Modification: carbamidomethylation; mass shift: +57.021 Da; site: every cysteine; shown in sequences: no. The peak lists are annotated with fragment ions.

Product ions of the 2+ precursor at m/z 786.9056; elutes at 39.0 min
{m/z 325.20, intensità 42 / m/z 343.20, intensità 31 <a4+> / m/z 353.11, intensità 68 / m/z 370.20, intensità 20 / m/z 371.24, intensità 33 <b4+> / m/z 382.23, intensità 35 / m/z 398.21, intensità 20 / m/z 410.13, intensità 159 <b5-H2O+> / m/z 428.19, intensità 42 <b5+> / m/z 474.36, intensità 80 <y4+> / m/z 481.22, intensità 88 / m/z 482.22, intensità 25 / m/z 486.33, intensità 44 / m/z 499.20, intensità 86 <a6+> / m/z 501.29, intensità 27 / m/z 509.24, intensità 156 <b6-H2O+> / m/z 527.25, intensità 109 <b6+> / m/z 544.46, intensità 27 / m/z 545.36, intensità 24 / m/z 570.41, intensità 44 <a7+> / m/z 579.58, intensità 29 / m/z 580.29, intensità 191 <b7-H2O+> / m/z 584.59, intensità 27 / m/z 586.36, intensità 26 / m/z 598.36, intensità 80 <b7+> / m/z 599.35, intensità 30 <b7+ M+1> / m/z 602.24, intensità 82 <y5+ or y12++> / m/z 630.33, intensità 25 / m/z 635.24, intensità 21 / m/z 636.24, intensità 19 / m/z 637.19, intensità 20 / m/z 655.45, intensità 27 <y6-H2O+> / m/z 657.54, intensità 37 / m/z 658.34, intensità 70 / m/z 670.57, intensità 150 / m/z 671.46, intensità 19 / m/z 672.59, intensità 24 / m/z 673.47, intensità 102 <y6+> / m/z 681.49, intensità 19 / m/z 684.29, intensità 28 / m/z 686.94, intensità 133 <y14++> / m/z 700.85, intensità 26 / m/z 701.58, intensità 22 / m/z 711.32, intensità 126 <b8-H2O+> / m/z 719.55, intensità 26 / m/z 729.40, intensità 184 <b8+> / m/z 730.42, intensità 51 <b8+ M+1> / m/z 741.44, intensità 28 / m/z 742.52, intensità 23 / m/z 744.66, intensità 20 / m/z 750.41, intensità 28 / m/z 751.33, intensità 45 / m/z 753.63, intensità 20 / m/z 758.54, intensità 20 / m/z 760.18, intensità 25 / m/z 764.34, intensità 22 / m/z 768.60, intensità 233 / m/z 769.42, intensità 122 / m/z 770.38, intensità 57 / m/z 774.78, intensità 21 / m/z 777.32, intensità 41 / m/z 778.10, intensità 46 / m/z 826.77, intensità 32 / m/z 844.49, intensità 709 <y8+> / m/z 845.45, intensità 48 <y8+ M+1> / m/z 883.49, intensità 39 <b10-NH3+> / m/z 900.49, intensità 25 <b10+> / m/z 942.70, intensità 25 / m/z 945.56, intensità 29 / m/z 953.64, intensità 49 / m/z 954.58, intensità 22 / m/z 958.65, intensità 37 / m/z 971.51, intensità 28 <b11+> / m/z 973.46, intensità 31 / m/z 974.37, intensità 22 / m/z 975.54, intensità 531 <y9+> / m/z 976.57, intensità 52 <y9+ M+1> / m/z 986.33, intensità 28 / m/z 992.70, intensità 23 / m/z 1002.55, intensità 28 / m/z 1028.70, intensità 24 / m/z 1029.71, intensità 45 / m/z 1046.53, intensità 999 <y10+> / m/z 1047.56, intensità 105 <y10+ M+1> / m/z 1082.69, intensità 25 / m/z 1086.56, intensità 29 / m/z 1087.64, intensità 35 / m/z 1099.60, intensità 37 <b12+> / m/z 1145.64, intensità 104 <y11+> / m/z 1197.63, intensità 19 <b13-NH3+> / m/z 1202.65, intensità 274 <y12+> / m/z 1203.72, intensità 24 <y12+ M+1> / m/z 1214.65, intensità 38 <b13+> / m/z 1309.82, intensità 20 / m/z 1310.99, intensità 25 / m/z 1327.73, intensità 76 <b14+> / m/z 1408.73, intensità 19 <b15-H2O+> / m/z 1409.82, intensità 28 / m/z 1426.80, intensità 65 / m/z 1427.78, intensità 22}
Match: EAGLGVAMGNAQDIVK
ID confidence: high, 99%
Elemental formula: C66H113N19O23S; Monoisotopic mass: 1571.7977 Da; Share of listed intensity explained: 67%; Bond coverage: 11 of 15; From protein: 5-amino-6-(5-phospho-D-ribitylamino)uracil phosphatase YcsE (ycsE, P42962); Position in protein: 210-225

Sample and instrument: The sample under study is from Bacillus subtilis subsp. subtilis str. 168. Sample conditions: strain: 168 trp+; material: cells (intracellular proteins); extract: Lys-C digest; method: LTQ Orbitrap Elite, CID. The fragmentation method was CID. Expect fragment mass errors of up to 0.5 m/z.